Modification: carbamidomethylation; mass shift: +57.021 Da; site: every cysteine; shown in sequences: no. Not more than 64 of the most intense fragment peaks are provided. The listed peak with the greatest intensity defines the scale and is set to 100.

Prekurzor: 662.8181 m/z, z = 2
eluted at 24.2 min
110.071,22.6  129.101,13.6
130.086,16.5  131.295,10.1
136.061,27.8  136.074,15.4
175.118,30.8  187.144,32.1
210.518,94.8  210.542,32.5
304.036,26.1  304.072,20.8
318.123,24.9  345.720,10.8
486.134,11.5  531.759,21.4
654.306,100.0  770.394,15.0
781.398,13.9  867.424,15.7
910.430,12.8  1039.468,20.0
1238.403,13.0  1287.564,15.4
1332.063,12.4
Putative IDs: not identified
Neutral mass: 1323.622 Da

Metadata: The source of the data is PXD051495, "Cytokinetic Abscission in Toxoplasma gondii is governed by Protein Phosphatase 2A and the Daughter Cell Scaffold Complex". Source organism: Toxoplasma gondii. The peptides come from proteins digested with trypsin. Mass spectrometer: Q Exactive HF.